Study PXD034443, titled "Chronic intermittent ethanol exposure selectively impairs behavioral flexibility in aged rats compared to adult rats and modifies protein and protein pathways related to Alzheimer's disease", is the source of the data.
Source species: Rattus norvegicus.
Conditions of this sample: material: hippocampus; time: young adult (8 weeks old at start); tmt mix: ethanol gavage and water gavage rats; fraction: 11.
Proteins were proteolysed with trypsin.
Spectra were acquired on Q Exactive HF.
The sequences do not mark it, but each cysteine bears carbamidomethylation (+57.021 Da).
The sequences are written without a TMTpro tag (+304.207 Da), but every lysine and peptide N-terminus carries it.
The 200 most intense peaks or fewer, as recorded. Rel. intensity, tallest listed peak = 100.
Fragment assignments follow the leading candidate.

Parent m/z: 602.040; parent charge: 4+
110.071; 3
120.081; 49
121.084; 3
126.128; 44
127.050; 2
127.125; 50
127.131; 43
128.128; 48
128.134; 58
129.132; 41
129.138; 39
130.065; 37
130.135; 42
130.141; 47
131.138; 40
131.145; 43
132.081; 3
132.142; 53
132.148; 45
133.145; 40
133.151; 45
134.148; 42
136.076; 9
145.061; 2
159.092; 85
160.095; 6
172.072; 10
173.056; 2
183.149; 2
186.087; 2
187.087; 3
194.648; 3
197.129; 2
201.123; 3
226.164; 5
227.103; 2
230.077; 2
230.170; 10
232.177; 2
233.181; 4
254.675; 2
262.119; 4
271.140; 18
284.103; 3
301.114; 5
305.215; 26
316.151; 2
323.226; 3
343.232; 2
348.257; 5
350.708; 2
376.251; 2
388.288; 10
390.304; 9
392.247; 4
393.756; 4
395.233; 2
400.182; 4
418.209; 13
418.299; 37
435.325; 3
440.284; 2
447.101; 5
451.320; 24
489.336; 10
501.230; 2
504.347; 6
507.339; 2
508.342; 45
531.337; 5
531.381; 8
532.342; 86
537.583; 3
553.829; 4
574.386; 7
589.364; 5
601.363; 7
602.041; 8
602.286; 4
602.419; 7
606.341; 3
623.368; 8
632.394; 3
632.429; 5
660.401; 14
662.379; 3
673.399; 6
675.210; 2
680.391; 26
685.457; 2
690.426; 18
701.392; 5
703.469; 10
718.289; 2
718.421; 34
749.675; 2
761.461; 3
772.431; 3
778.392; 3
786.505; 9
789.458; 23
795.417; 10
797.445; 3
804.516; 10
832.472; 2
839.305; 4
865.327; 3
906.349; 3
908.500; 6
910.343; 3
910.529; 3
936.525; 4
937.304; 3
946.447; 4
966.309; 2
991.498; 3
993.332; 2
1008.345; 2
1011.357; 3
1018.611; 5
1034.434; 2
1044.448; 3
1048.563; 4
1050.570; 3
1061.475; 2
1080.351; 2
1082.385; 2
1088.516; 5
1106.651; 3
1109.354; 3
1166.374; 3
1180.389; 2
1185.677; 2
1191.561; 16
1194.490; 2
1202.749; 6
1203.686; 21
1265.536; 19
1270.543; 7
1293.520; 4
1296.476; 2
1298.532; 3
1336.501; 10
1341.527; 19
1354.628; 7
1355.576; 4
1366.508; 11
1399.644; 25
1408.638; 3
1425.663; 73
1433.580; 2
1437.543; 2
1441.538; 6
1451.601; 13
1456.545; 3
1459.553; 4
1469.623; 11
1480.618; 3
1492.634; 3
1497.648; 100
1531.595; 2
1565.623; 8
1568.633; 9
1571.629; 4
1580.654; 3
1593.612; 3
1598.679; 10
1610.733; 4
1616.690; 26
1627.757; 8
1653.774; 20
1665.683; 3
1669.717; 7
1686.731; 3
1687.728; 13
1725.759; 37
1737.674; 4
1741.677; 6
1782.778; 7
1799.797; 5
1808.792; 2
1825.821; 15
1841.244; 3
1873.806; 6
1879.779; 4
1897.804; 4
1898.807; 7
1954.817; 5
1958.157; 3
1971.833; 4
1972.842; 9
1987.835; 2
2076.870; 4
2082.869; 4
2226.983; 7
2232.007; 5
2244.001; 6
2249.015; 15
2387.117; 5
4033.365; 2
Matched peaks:
120.081	immonium F
121.084	immonium F 13C
126.128	reporter ion
127.125	reporter ion
127.131	reporter ion
128.128	reporter ion
128.134	reporter ion
129.132	reporter ion
129.138	reporter ion
130.135	reporter ion
130.141	reporter ion
131.138	reporter ion
131.145	reporter ion
132.142	reporter ion
132.148	reporter ion
133.145	reporter ion
133.151	reporter ion
134.148	reporter ion
136.076	immonium Y
145.061	int(DG-CO)
159.092	immonium W
160.095	immonium W 13C
173.056	int(DG)
226.164	y1^2
230.077	int(GDG)
254.675	y2^2
262.119	int(FN)
305.215	cleaved tag
390.304	a1
418.299	b1
451.320	y1
504.347	a2
508.342	y2
532.342	b2
602.041	parent^4
606.341	y3-NH3
623.368	y3
662.379	y4-H2O
680.391	y4
690.426	a3
701.392	b3-NH3
718.421	b3
761.461	a4
772.431	b4-NH3
778.392	y5-NH3
789.458	b4
795.417	y5
908.500	y6
936.525	b5
1044.448	y7-NH3
1050.570	b6
1061.475	y7
1355.576	y9
1451.601	y10-H2O
1469.623	y10
1480.618	b9-NH3
1497.648	b9
1598.679	y11-H2O
1610.733	b10
1616.690	y11
1669.717	y12-H2O
1687.728	y12
1725.759	b11
1782.778	b12
1873.806	y13
1897.804	b13
1898.807	b13 13C
1954.817	b14
1987.835	y14
Proposed sequence: LNWAFNMYDLDGDGK with a calcium ion in place of two protons (+37.947 Da) (unlocalised), probable
Protein match: Visinin-like protein 1 (Vsnl1, P62762)